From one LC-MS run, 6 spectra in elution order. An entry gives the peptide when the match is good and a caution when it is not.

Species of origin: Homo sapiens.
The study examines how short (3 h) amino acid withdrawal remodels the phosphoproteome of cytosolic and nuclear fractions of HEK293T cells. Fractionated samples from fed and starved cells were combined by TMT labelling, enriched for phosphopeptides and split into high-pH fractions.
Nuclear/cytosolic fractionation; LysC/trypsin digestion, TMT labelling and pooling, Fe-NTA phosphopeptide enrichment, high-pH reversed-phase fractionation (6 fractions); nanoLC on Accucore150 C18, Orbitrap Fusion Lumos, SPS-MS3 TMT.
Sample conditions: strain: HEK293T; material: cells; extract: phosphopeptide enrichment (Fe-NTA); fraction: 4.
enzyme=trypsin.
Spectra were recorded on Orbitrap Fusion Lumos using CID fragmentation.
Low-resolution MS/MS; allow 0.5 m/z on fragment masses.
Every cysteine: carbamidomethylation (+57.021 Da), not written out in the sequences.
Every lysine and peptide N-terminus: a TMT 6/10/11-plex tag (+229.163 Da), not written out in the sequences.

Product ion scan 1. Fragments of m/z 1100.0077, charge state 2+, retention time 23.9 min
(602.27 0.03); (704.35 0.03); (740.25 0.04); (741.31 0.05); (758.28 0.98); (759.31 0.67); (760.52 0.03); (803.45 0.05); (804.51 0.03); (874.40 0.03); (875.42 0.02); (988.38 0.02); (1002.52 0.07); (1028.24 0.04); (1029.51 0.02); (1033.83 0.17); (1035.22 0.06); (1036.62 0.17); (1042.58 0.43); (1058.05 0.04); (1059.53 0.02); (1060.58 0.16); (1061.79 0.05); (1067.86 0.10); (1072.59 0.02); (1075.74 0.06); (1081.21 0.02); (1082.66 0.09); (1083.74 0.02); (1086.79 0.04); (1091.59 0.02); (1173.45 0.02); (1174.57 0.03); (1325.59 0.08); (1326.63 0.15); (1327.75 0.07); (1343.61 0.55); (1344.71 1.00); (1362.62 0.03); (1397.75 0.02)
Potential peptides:
1) MSQGAVANANST[+79.9663]PPPYER [low]
2) MSQGAVANANS[+79.9663]TPPPYER [very low]
Organism: Homo sapiens
Observed mass: 2198.001 Da
Peak labels (first sequence): 758.28 y6; 1343.61 b12-H3PO4; 1042.58 y9-H3PO4; 1325.59 y11; 741.31 y6-NH3; 803.45 b6; 704.35 b5; 804.51 b6 iso1; 874.40 b7; 1059.53 b9; 1397.75 y13-H3PO4; 1173.45 b10

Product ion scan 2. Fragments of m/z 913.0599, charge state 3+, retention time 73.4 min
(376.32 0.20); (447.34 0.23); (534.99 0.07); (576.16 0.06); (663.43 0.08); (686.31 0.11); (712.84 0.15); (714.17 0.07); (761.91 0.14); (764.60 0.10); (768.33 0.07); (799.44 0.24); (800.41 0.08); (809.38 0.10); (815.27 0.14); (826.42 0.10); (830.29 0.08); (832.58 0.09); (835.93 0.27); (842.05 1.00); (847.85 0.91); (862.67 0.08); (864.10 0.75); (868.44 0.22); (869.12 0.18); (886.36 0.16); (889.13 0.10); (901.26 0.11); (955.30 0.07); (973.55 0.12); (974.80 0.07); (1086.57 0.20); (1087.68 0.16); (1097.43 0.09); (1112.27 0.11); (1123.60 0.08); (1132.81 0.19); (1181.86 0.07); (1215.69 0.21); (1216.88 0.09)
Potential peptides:
1) ASQGLLSSIENS[+79.9663]ES[+79.9663]DS[+79.9663]SEAK [medium]
2) ASQGLLSSIENS[+79.9663]ES[+79.9663]DSS[+79.9663]EAK [very low]
Organism: Homo sapiens
Observed mass: 2736.158 Da
Peak labels (first sequence): 847.85 b14-H3PO4++; 799.44 b6; 447.34 y2; 868.44 b7-H2O; 1215.69 b10; 1086.57 b9; 376.32 y1; 1132.81 b19-H3PO4++; 1087.68 b9 iso1; 886.36 b7; 712.84 y10-H3PO4++; 761.91 y10++; 973.55 b8; 686.31 b5; 1112.27 y7; 764.60 b13-H3PO4++; 826.42 y11++; 1097.43 b18-H3PO4++; 1216.88 b10 iso1; 830.29 y5; 663.43 y4; 800.41 b6 iso1; 1181.86 b19++; 576.16 y3

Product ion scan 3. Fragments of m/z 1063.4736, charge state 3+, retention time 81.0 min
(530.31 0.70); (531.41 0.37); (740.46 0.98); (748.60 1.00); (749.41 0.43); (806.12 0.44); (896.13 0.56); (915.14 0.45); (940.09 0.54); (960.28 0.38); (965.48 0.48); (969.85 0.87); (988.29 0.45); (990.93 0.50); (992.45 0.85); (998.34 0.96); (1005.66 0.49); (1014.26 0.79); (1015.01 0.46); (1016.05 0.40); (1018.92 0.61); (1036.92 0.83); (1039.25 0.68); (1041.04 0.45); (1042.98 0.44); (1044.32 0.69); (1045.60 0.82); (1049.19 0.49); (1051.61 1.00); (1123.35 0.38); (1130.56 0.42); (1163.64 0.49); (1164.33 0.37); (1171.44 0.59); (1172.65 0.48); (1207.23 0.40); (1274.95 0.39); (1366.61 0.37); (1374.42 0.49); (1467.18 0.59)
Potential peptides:
1) NTFTAWSDEES[+79.9663]DYEIDDRDVNK as its M+1 isotope [very low]
2) NTFTAWS[+79.9663]DEESDYEIDDRDVNK as its M+1 isotope [very low]
3) NT[+79.9663]FTAWSDEESDYEIDDRDVNK as its M+1 isotope [very low]
4) NTFT[+79.9663]AWSDEESDYEIDDRDVNK as its M+1 isotope [very low]
Observed mass: 3187.399 Da (M+1 peak)
Peak labels (first sequence): 740.46 b11-H3PO4++; 1018.92 y14++; 806.12 y11++; 1164.33 b17++

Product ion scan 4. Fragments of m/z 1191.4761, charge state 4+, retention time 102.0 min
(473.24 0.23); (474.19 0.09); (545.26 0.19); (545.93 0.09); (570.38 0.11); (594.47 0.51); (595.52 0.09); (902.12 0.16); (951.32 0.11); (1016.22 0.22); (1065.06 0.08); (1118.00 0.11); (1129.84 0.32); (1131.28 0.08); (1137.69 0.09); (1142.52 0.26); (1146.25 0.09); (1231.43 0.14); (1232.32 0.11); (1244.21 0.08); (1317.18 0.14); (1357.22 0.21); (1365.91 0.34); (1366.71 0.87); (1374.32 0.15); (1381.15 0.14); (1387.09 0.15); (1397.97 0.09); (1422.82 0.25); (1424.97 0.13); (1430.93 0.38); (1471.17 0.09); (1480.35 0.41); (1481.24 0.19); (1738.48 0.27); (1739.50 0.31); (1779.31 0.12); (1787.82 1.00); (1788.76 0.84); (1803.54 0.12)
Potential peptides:
1) FSEM[+15.9949]MNNMGGDEDVDLPEVDGADDDSQDS[+79.9663]DDEKMPDLE as its M+2 isotope [very low]
2) FSEMM[+15.9949]NNMGGDEDVDLPEVDGADDDSQDS[+79.9663]DDEKMPDLE as its M+2 isotope [very low]
3) FSEMM[+15.9949]NNMGGDEDVDLPEVDGADDDS[+79.9663]QDSDDEKMPDLE as its M+2 isotope [very low]
4) FSEMMNNM[+15.9949]GGDEDVDLPEVDGADDDSQDS[+79.9663]DDEKMPDLE as its M+2 isotope [very low]
Observed mass: 4761.875 Da (M+2 peak)
Peak labels (first sequence): 1480.35 y24++; 1365.91 y22++; 1422.82 y23++; 473.24 y4; 902.12 b14++; 1317.18 y22-H3PO4++; 1146.25 y18++; 474.19 y4 iso1; 1471.17 y24-H2O++; 545.93 y7++; 1244.21 y20-H2O++

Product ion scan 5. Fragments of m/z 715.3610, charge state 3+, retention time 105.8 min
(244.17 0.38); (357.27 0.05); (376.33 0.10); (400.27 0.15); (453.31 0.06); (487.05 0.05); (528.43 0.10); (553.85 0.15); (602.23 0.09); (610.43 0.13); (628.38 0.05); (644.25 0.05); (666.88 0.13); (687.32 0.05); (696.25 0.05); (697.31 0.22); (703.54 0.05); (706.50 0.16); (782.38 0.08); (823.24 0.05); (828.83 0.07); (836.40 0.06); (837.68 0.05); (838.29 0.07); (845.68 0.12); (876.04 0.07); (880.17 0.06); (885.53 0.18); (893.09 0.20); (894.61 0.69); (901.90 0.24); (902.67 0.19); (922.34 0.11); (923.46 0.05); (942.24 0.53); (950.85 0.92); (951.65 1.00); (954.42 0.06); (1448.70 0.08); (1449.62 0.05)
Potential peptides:
1) GIPLATGDTS[+79.9663]PEPELLPGA [fairly high]
Modifications: phosphorylation on S10
Elemental formula: C89[13C]4H152N20[15N]O34P
Organism: Homo sapiens
Observed mass: 2143.061 Da
Peak labels: 950.85 b16++ or b17-H3PO4++; 894.61 b15++; 942.24 b16-H2O++; 244.17 y3; 901.90 b16-H3PO4++; 885.53 b15-H2O++; 400.27 b2; 610.43 b4; 845.68 b15-H3PO4++; 922.34 y9; 528.43 b9++; 1448.70 b12; 782.38 b6; 828.83 b14-H2O++; 954.42 b8; 357.27 y4; 923.46 y9 iso1; 1449.62 b12 iso1; 696.25 y7; 644.25 y12-H2O++

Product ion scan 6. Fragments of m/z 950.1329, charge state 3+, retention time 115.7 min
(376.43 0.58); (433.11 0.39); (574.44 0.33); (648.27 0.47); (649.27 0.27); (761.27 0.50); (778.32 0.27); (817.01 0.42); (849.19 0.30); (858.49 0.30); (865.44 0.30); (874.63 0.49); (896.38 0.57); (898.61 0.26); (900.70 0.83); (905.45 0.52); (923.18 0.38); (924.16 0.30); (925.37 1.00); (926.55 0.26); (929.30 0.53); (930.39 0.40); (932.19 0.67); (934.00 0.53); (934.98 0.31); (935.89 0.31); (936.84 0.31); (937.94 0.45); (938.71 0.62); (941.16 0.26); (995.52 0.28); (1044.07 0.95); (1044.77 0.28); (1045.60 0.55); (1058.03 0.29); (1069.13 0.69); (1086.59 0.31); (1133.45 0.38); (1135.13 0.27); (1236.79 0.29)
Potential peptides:
1) SGSVSNYRSCQRSDSDAEAQGK as its M+1 isotope [very low]
2) SGSVSN[+0.9840]YRSCQRSDSDAEAQGK [very low]
Observed mass: 2847.377 Da (M+1 peak)
Peak labels (first sequence): 1044.07 y16++ or b17++; 761.27 y5 or b6; 433.11 y2 or a3; 1135.13 b19-H2O++